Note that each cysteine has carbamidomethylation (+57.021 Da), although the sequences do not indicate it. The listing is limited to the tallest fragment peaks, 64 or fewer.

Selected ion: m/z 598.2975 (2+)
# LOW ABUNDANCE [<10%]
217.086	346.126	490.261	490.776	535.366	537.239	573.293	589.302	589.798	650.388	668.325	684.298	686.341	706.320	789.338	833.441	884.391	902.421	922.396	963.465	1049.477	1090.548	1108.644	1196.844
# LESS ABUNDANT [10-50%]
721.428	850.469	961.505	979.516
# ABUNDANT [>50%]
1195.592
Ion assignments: y4 (535.366) | y5 +D (650.388) | y6 +A (721.428) | y7 +E (850.469) | y8 +E (979.516) | y8^2 (490.261) | b2 +SE (217.086) | b3 +E (346.126) | b7 (789.338) | b8 +L (902.421) | b9 +F (1049.477) | y7-NH3 (833.441) | y8-H2O (961.505) | y9-H2O (1090.548) | b8-H2O (884.391) | precursor-H2O^2 (589.302) | precursor (1195.592)
Hits: {"SEEEADKLFK": "confident, 99%"}
Mods: none; Elemental formula: C52H82N12O20; Calculated monoisotopic mass: 1194.5768 Da; Mass error: +3.0 ppm; Bond coverage: 8 of 9; Residues whose order the peaks leave open: S1-E2

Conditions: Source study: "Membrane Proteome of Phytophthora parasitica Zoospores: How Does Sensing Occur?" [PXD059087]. The sample material stems from Phytophthora nicotianae. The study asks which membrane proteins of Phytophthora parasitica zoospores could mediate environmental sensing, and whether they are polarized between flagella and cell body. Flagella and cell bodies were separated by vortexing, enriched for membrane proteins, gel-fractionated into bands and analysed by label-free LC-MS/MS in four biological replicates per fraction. Enzymatic digestion was performed using trypsin. The peptides were measured on timsTOF Pro.